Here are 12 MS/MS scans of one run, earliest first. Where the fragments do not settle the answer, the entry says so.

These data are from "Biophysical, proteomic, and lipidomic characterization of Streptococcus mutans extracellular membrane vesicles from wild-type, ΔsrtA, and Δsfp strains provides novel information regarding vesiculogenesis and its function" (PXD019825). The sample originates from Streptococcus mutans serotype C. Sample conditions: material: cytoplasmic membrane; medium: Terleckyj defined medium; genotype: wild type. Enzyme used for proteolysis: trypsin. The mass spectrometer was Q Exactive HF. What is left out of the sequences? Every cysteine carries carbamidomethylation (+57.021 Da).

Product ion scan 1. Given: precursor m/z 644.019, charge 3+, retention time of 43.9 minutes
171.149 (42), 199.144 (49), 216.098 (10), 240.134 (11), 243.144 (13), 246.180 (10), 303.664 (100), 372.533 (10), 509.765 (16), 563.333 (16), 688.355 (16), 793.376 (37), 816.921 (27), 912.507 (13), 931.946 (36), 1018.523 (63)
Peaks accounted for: y5 563.333, y7 793.376, y9 1018.523, y9(2+) 509.765, y13(2+) 688.355, y16(2+) 816.921, b2 199.144, b10 912.507, a2 171.149, int(GGK) 243.144
Peptide call: VVVSAVGGKDPKDDFAAVR, 0.90
Source protein: Threonine synthase (IGS65_007990, A0AAX1K1Z2)
Residues: 433-451
Stretches of unproven order: S4-V6, G7-D10, P11-K12, F15-R19

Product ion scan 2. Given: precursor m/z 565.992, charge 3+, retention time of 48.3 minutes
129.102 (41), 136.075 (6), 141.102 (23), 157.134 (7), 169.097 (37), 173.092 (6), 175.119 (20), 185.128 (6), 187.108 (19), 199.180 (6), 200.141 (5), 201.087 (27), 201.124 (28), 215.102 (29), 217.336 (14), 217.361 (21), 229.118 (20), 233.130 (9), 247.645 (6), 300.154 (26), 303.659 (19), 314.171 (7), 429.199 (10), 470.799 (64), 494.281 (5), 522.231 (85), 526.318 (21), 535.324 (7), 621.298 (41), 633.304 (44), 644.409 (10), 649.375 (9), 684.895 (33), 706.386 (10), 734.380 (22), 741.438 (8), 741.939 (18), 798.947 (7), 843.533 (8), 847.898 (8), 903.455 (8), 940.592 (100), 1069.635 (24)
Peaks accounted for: y1 175.119, y5 644.409, y7 843.533, y8 940.592, y8(2+) 470.799, y9 1069.635, y9(2+) 535.324, y11(2+) 649.375, y12(2+) 684.895, y13(2+) 741.438, y14(2+) 798.947, b2 215.102, y9-18(2+) 526.318, a2 187.108, int(DLA) 300.154, int(LAE) 314.171, int(DLAE) 429.199
Peptide call: VDLAEVEPAKEIVKR, 0.99
Source protein: Glutamate synthase large subunit (gltB, A0AAX1K0V6)
Residues: 837-851
Stretches of unproven order: E5-V6, A9-K10, E11-K14

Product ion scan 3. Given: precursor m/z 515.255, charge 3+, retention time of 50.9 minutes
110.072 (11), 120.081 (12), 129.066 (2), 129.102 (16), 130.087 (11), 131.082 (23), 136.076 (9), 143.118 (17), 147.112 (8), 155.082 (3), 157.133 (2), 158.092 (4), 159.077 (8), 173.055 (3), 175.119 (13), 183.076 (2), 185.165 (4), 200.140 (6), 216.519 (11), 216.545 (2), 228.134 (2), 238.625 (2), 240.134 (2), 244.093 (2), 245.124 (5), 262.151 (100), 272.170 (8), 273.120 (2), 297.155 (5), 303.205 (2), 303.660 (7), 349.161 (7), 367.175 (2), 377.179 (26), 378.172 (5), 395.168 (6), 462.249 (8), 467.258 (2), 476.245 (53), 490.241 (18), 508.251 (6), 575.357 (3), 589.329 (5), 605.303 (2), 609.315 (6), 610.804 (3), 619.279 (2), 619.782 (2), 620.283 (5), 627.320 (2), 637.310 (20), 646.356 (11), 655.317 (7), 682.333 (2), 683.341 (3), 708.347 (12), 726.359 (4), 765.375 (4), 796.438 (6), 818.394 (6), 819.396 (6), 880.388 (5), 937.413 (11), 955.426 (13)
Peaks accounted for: y1 175.119, y2 262.151, y3 377.179, y4 476.245, y4(2+) 238.625, y5 589.329, y6 646.356, y8 818.394, b4 395.168, b5 508.251, b6 655.317, b7 726.359, b10 955.426, y1-17 158.092, y2-17 245.124, b2-18 183.076, b5-18 490.241, b6-18 637.310, b7-18 708.347, b8-18 765.375, b9-18 880.388, b10-18 937.413, a4 367.175, a6 627.320, int(AG) 129.066, int(GD) 173.055, int(AGD) 244.093, imm H 110.072, imm F 120.081, y8 M+1 819.396
Peptide call: EAGHLFAGDGIVDSR, 0.99
Source protein: Dienelactone hydrolase family protein (IGS65_000375, A0AAX1K3P4)
Residues: 292-306
Stretches of unproven order: E1-H4, G8-D9

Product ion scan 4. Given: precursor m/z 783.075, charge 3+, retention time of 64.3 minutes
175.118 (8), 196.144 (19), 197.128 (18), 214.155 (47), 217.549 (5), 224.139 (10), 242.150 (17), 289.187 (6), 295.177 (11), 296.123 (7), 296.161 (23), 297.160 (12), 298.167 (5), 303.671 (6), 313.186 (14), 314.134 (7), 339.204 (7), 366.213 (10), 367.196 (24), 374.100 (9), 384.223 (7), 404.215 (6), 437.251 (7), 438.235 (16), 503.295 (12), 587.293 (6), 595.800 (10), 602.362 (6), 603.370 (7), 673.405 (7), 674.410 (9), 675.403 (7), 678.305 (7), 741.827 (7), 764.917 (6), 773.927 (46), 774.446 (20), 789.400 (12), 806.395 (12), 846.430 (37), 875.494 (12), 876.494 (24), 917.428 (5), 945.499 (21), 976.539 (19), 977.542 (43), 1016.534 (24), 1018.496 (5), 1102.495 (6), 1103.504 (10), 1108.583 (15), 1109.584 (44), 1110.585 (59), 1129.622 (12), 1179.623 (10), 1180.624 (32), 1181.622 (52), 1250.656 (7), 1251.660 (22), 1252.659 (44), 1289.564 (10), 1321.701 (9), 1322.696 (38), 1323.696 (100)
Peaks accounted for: y3 289.187, y4 404.215, y9 789.400, y10 846.430, y11 945.499, y12 1016.534, y13 1129.622, b5 678.305, b6 806.395, b9-17 1102.495
Peptide call: QMRDFKPDTVIAVGGGSALDAAK, 0.90
Source protein: Aldehyde-alcohol dehydrogenase (adhE, A0AAX1K2M4)
Residues: 542-564
Stretches of unproven order: Q1-F5, P7-V10, G15-L19, A21-K23

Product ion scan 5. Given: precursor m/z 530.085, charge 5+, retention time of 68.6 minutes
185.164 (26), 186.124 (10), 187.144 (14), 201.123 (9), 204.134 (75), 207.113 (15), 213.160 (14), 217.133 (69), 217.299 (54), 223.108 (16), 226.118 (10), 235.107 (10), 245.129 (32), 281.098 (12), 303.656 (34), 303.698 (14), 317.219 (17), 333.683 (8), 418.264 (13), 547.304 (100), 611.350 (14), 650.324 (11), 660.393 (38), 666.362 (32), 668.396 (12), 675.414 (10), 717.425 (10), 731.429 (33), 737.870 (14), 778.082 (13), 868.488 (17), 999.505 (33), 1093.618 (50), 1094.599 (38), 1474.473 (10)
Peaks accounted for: y2 204.134, y3 317.219, y4 418.264, y5 547.304, y6 660.393, y7 731.429, y8 868.488, y11(2+) 611.350, y13(2+) 717.425, y2-18 186.124, y4-17(2+) 201.123, int(VI-28) 185.164, int(FS-28) 207.113, int(VI) 213.160, int(PF-28) 217.133, int(PQ) 226.118, int(FS) 235.107, int(PF) 245.129
Peptide call: APFSYKFDQEVIKPQHAIETIGK, 0.90
Source protein: Acetolactate synthase (IGS65_006660, A0AAX1K113)
Residues: 359-381
Stretches of unproven order: A1-E10, V11-I12, K13-Q15, G22-K23

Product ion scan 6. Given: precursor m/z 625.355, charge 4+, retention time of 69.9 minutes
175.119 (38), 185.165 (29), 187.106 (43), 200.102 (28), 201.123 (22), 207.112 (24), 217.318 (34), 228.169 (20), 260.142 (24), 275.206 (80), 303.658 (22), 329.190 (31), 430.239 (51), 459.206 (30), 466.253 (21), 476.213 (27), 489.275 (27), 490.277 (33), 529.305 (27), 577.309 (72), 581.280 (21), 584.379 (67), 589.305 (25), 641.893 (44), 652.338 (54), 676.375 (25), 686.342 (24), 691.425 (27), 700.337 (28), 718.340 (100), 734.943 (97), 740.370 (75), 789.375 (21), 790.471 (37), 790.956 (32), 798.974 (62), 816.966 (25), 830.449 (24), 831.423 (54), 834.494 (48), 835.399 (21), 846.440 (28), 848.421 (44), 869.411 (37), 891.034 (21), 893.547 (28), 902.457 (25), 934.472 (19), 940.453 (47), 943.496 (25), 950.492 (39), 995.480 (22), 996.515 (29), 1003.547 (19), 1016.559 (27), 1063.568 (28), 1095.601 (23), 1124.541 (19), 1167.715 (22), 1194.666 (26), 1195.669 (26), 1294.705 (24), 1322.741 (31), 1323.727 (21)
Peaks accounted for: y2 275.206, y10(2+) 584.379, y11(2+) 641.893, y12(2+) 691.425, y13(2+) 734.943, y14(2+) 798.974, y15(2+) 834.494, y16(2+) 891.034, b2 260.142, b4 476.213, b5 589.305, b6 718.340, b7 831.423, b8 902.457, y14-17(2+) 790.471, b6-18 700.337, int(TDIE) 459.206
Peptide call: MKTDIEIAQSVDLRPITNVVKK, 0.99
Source protein: Formate--tetrahydrofolate ligase (fhs, Q59925)
Residues: 1-22
Stretches of unproven order: M1-K2, T3-D4, L13-V20

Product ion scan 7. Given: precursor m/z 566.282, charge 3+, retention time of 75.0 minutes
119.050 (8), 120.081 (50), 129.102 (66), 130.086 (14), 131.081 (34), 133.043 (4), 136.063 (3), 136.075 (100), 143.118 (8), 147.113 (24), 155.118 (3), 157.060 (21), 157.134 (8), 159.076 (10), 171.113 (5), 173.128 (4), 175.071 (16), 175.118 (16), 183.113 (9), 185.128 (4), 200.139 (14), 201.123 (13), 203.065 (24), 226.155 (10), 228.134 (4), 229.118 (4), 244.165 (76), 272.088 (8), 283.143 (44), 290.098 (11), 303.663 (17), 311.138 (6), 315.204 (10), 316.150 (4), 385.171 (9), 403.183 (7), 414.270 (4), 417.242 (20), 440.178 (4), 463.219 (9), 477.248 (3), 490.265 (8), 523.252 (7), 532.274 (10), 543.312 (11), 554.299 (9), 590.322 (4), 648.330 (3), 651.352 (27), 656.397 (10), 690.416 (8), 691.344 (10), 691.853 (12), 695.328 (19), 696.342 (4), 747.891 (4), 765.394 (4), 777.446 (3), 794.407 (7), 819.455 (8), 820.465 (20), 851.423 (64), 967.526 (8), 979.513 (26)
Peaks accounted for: y1 175.118, y3 417.242, y4 532.274, y5 695.328, y6 794.407, y7 851.423, y8 979.513, y8(2+) 490.265, y10(2+) 590.322, y12(2+) 691.344, y13(2+) 747.891, b2 203.065, b3 316.150, b4 403.183, b4-18 385.171, a2 175.071, int(SDS-18) 272.088, int(SDS) 290.098, imm Y 136.075
Peptide call: SDLSDSLKGVYDIER, 0.99
Source protein: DNA mismatch repair protein MutS (mutS, Q8DRW8)
Residues: 323-337
Stretches of unproven order: S1-D2, S6-L7, I13-E14
Another precursor seems to contribute: SANIALIHYTDGVKSYIVAPK/4 at m/z 565.82, with y1 147.113, b2 159.076, y2 244.165, y3 315.204, y4 414.270, y6 690.416, y7 777.446, b8 820.465

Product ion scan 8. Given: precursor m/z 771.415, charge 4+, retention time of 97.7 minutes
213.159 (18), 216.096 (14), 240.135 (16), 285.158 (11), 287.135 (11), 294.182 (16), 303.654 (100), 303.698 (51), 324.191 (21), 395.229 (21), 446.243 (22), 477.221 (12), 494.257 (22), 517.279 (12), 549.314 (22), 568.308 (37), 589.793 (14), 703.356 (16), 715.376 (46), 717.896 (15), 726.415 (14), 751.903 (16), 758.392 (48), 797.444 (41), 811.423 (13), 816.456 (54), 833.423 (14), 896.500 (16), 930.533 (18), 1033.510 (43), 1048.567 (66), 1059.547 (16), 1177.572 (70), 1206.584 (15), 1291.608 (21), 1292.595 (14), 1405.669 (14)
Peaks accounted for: y2 294.182, y4 494.257, y10 1177.572, y11 1291.608, b7 726.415, b8 797.444
Peptide call: VKNGDIVAVNGITGQVIINPTEDQIAEFK, 0.60; or none of these, 0.40

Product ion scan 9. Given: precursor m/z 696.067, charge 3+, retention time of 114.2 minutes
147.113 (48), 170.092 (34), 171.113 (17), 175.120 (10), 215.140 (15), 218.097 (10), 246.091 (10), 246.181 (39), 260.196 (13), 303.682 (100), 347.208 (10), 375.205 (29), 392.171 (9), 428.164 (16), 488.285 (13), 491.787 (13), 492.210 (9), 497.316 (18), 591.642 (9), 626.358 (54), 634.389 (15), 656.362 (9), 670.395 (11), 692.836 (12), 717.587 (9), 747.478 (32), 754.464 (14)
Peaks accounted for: y1 147.113, y2 260.196, y6 634.389, y7 747.478, b4 497.316, b5 626.358, b6 754.464, b8(2+) 491.787, int(IGGF) 375.205
Peptide call: RNLIEKIDDEIIGGFIIK, 0.90
Source protein: ATP synthase subunit delta (atpH, P95786)
Residues: 139-156
Stretches of unproven order: R1-I4, I7-D8, D9-I11, G13-I16

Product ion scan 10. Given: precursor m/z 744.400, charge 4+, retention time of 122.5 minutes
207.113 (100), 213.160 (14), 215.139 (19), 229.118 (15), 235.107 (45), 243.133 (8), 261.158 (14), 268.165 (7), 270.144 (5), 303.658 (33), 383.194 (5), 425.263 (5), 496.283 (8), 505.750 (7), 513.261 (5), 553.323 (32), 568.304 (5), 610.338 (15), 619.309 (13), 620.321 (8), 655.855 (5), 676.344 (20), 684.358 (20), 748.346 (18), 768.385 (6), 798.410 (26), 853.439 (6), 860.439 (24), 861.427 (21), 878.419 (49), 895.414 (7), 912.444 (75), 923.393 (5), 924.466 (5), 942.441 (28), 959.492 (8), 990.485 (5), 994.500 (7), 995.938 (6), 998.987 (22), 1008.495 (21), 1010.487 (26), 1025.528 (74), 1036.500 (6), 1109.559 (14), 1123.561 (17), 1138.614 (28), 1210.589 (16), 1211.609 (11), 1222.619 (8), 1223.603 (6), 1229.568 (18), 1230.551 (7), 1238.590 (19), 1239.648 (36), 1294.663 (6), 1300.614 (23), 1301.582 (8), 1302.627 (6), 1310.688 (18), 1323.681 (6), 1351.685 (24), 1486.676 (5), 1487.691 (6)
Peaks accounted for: y3 425.263, y5 553.323, y6 684.358, y7 798.410, y8 912.444, y9 1025.528, y9(2+) 513.261, y10 1138.614, y11 1239.648, y12 1310.688, y12(2+) 655.855, b11 1210.589, b12 1323.681, y8-17 895.414, y9-17 1008.495, y11-17 1222.619
Peptide call: TVIENAAREPEIIDIATLLNNMGAHIR, 0.90
Source protein: UDP-N-acetylglucosamine 1-carboxyvinyltransferase 2 (murA2, Q8DT24)
Residues: 182-208
Stretches of unproven order: T1-E11, I13-I15, G23-A24, H25-R27

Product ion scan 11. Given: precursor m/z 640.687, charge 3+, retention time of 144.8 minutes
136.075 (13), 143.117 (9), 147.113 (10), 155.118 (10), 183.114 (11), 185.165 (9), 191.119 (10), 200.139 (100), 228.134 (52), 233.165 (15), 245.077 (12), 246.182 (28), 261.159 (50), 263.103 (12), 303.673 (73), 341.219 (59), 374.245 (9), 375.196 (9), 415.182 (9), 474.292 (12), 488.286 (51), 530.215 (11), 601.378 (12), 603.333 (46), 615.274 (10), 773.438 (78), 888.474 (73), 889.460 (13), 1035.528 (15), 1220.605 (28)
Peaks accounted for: y1 147.113, y2 246.182, y4 474.292, y5 603.333, y7 773.438, y8 888.474, y9 1035.528, y12 1220.605, b2 228.134, b3 341.219, b4 488.286, b5 601.378, a2 200.139, int(LF-28) 233.165, int(ED) 245.077, int(LF) 261.159, int(FD) 263.103, int(ILF) 374.245, int(DGIE) 415.182
Peptide call: NILFIVGGAFDGIEDIVK, 0.99
Source protein: ATP-dependent Clp protease ATP-binding subunit ClpX (clpX, Q8DUI0)
Residues: 241-258
Stretches of unproven order: N1-I2, G7-A9, G12-I13, D15-I16

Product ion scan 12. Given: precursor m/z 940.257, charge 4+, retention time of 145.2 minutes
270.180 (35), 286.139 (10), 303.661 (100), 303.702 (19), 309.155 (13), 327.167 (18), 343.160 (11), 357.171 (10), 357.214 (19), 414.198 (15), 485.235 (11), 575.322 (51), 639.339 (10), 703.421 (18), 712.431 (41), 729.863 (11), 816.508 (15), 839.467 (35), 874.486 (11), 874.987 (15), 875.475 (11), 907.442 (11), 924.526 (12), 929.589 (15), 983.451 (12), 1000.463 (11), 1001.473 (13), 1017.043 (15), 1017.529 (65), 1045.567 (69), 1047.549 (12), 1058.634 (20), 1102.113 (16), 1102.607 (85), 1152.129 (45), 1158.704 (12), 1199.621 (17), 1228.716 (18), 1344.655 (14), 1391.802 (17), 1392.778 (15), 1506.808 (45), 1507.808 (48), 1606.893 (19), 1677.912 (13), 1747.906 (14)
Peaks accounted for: y6 575.322, y7 703.421, y8 816.508, y9 929.589, y10 1058.634, y12 1228.716, y13 1391.802, y14 1506.808, y17(2+) 874.486, y20(2+) 1017.043, y21(2+) 1045.567, y22(2+) 1102.113, b3 270.180, b4 357.214, b7 639.339, b10-17 1000.463, int(GEV) 286.139, int(PTQ-18) 309.155, int(PTQ) 327.167, int(GGEV) 343.160, int(NTPT) 414.198, y17(2+) M+1 874.987, b10-17 M+1 1001.473, y14 M+1 1507.808
Peptide call: GIVSPANYNTPTQIVIGGEVAAVDYAVELLKGAGSKR, 0.90
Source protein: Malonyl CoA-acyl carrier protein transacylase (fabD, Q8CWW8)
Residues: 152-188
Stretches of unproven order: G1-V3, P5-N7, Y8-V15, G18-V20, A21-V23, A26-V27, G32-R37